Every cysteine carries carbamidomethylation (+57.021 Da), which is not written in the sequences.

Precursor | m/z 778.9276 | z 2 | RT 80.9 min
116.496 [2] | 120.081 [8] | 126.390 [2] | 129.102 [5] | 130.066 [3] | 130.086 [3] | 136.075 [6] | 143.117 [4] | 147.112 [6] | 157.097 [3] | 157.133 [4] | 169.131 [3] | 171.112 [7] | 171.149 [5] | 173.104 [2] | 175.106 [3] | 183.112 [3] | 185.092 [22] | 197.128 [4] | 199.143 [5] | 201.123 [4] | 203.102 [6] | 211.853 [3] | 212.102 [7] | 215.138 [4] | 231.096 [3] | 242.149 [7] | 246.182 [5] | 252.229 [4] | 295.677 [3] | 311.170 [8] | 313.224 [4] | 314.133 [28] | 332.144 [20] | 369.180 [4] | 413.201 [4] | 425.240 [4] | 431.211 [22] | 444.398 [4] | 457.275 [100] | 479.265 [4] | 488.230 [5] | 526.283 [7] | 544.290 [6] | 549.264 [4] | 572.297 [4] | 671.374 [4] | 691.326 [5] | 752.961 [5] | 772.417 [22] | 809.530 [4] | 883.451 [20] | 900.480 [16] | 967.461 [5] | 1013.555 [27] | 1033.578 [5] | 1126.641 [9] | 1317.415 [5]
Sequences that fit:
* TTEVLLQSLDPNVK 99%
PTMs: none
Matched intensity: 73%
Backbone bonds with an ion: 10 of 13
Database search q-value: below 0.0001
Organism: Saccharomyces cerevisiae
Precursor neutral mass: 1555.841 Da
Assignments: 129.102 y1-H2O | 130.086 y1-NH3 | 147.112 y1 | 175.106 a2 | 183.112 int. SL-H2O | 185.092 b2-H2O | 201.123 int. SL | 203.102 b2 | 212.102 int. PN | 231.096 int. TE | 242.149 int. LQ | 246.182 y2 | 311.170 int. PNV | 314.133 b3-H2O | 332.144 b3 | 413.201 b4-H2O | 431.211 b4 | 457.275 y4 | 526.283 b5-H2O | 544.290 b5 | 572.297 y5 | 772.417 y7 | 883.451 y8-NH3 | 900.480 y8 | 1013.555 y9 | 1126.641 y10

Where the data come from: Organism of origin: Saccharomyces cerevisiae. The sample: strain: S288c (ATCC 204508); material: tryptic digest of whole cells with spiked-in protein digests; spike-in mixture: sample 1. Digestion of the proteins employed trypsin. Instrument and fragmentation method: Q Exactive, HCD.